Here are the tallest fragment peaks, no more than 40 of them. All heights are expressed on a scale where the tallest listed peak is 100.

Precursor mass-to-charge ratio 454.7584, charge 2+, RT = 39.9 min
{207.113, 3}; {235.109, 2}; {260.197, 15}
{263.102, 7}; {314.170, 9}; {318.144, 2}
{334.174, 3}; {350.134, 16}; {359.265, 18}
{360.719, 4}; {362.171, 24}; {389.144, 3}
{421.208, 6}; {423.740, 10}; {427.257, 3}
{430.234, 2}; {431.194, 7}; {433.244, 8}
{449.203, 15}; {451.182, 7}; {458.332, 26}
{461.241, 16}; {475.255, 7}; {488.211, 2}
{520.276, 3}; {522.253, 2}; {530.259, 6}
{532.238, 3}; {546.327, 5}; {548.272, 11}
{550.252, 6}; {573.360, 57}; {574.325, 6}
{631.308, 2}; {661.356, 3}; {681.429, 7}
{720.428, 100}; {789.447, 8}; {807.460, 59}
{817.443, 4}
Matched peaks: y2 260.197, y3 359.265, y4 458.332, y5 573.360, y6 720.428, y6^2 360.719, y7 807.460, b4 451.182, b5 550.252, y7-18 789.447, b3-18 318.144, b5-18 532.238, b6-18 631.308, a5 522.253, internal-SF-28 207.113, internal-SF 235.109, internal-FD 263.102, internal-DVV 314.170, internal-SFD 350.134, internal-FDV 362.171, internal-DVVL 427.257, internal-SFDV 449.203, internal-FDVV 461.241
Top candidate: TSFDVVLK (confidence 99%)
Calculated monoisotopic mass: 907.5015 Da; Matched intensity: 81%; Bond coverage: 6 of 7; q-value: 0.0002; Precursor neutral mass: 907.502 Da; Residues whose order the peaks leave open: L7-K8

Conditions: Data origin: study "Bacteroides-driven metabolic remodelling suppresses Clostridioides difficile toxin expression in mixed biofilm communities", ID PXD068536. The sample was taken from Phocaeicola dorei CL02T00C15. Experimental condition: strain: CL02T00C15; medium: SAB+ broth. Proteins were cut into peptides with trypsin. Acquired on timsTOF Pro.